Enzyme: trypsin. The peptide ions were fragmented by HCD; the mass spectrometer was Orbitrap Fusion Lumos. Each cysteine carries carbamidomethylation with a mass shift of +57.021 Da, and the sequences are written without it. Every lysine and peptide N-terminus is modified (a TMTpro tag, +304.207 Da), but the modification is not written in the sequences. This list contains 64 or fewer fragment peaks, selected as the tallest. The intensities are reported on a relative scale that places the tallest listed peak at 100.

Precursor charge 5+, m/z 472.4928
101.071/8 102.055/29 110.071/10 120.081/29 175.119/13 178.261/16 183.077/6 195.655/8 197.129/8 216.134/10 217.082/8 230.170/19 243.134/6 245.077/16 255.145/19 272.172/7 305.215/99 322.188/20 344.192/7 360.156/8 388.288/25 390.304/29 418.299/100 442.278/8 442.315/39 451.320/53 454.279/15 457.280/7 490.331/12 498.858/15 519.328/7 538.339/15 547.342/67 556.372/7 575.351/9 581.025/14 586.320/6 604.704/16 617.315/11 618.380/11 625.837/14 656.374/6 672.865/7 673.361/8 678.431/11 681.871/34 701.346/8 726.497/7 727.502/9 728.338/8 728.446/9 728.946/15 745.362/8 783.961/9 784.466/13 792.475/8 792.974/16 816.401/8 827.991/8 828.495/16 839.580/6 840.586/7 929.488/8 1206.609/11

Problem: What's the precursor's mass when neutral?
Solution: Evaluating 5 × (m/z − 1.00728) gives 2357.428 Da.

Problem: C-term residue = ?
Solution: Lysine, K.

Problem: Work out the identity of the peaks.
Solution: 451.320 (y(1) +K) | 442.315 (y(2)++ +K) | 498.858 (y(3)++ +L) | 556.372 (y(4)++ +D) | 678.431 (y(6)++ +PF) | 538.339 (y(8)+++ +TR) | 581.025 (y(9)+++ +Q) | 604.704 (y(10)+++ +A) | 418.299 (b(1) +L) | 547.342 (b(2) +E) | 618.380 (b(3) +A) | 681.871 (b(9)++) | 672.865 (b(9)-H2O++) | 673.361 (b(9)-NH3++) | 390.304 (a(1)) | 360.156 (internal PFD) | 101.071 (Imm-Q) | 102.055 (Imm-E) | 120.081 (Imm-F) | 305.215 (tag ion)

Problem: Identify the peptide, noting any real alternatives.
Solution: LEAQTRPFDLKK
Confidence: near certain, 99%

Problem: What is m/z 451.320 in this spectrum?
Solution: m/z 451.320 is labelled y(1), which refers to the last residue (K), charge 1+.